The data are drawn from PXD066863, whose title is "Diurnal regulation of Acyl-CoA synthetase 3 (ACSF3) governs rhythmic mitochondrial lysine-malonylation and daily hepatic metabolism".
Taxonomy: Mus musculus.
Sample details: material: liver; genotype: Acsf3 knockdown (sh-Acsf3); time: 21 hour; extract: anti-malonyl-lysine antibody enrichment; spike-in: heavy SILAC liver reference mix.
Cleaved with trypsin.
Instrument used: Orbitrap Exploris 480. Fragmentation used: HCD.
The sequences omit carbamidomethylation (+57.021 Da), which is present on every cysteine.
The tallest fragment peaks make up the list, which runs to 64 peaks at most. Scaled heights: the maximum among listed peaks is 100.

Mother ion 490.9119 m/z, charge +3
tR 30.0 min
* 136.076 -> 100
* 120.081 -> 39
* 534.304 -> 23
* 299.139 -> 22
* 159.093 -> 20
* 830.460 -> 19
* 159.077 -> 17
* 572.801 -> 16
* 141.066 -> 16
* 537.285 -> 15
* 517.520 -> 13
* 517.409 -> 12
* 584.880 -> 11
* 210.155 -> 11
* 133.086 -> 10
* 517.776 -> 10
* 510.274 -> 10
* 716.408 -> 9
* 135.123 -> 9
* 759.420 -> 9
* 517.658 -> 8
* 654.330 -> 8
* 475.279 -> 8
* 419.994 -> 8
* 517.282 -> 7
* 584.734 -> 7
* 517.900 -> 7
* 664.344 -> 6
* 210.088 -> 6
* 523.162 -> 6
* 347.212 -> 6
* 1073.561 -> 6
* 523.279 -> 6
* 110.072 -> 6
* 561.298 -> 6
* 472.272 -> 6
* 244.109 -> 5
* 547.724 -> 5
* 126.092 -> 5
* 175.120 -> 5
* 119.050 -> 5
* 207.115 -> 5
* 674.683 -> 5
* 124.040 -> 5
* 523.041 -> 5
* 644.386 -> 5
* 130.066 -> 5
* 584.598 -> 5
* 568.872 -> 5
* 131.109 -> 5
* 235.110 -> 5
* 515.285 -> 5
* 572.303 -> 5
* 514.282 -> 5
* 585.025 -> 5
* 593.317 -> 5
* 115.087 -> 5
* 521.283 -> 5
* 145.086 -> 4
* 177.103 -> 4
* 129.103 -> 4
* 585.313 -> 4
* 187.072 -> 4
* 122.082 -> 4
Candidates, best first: {"YYAGWADK[Label:13C(6)]YHGK[Label:13C(6)]": 0.99}
Chemical formula: C58[13C]12H91N17O18 | Intensity explained: 41% | Bond coverage: 9 of 11 | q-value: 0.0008 | Species: Mus musculus | Order not fixed by the main ion series: G4-W5, G11-K12
Fragment assignments: 110.072: immonium H | 135.123: y1-18 | 136.076: immonium Y | 159.093: immonium W | 210.155: y2 | 299.139: a2 | 347.212: y3 | 510.274: y4 | 537.285: y9(2+) | 572.801: y10(2+) | 644.386: y5 | 654.330: y11(2+) | 759.420: y6 | 830.460: y7 | 1073.561: y9